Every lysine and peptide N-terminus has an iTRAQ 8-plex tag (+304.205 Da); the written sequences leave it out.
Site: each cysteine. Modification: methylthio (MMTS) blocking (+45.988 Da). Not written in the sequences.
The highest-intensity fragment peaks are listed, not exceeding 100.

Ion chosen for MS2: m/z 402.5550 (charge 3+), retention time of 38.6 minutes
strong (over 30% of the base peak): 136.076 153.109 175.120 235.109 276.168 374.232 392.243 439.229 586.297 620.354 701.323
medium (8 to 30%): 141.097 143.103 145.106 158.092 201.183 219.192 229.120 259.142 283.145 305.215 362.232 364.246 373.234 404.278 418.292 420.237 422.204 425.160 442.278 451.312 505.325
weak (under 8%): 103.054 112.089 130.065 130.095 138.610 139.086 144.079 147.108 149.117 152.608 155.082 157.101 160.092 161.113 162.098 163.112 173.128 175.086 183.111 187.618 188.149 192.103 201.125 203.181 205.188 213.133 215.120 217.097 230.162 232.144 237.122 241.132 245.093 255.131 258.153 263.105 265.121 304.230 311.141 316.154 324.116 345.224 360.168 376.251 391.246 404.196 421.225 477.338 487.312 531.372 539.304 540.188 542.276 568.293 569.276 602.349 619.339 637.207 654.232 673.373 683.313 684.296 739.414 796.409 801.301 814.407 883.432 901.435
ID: SLDFYTR
Certainty: near certain
Modifications: only the fixed ones | Monoisotopic mass: 1204.6395 Da | Error: +3.0 ppm | Explained intensity: 41% | Cleavages seen: 6 of 6 | Protein's organism: Homo sapiens | Precursor neutral mass: 1204.643 Da | Order taken from the database: none
Fragment matches: 136.076 -> imm. Y; 158.092 -> y(1)-NH3; 175.120 -> y(1); 258.153 -> y(2)-H2O; 259.142 -> y(2)-NH3; 276.168 -> y(2); 364.246 -> a(1); 392.243 -> b(1); 422.204 -> y(3)-NH3; 439.229 -> y(3); 477.338 -> a(2); 487.312 -> b(2)-H2O; 505.325 -> b(2); 568.293 -> y(4)-H2O; 569.276 -> y(4)-NH3; 586.297 -> y(4); 602.349 -> b(3)-H2O; 620.354 -> b(3); 683.313 -> y(5)-H2O; 684.296 -> y(5)-NH3; 701.323 -> y(5); 814.407 -> y(6)

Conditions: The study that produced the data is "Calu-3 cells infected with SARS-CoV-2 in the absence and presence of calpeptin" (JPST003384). Taxon: Homo sapiens. Experimental condition: strain: Calu-3; material: cells. Digestion of the proteins employed trypsin. Recorded on TripleTOF 5600.